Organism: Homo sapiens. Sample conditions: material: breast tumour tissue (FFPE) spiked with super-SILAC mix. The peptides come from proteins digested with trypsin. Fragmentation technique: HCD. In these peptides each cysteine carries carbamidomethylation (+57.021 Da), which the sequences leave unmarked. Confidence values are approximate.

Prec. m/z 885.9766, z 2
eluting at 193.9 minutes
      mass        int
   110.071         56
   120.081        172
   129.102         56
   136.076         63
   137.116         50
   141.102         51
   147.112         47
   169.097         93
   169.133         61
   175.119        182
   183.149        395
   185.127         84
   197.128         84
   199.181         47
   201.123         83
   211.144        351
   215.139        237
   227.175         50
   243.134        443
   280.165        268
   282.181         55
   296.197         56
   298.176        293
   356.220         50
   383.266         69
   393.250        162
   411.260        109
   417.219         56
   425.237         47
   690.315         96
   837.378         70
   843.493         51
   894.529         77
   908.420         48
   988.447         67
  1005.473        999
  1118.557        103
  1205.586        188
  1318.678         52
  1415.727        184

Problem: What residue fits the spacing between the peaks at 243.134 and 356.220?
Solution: Subtraction gives 113.086, which matches the residue mass of leucine or isoleucine (L/I) (113.084).

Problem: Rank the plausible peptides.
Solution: IELPLSLPAFGSEQNR
Estimated probability: 0.99

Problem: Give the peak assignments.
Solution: 175.12 -> y1, 417.22 -> y3, 690.32 -> y6, 837.38 -> y7, 908.42 -> y8, 1005.47 -> y9, 1118.56 -> y10, 1205.59 -> y11, 1318.68 -> y12, 1415.73 -> y13, 243.13 -> b2, 356.22 -> b3, 988.45 -> y9-NH3, 215.14 -> a2, 141.10 -> internal PA-CO, 169.10 -> internal PA, 183.15 -> internal LP-CO, 201.12 -> internal LS, 211.14 -> internal LP, 280.17 -> internal PLS-H2O, 282.18 -> internal LPA, 298.18 -> internal PLS, 411.26 -> internal LPLS, 120.08 -> imm F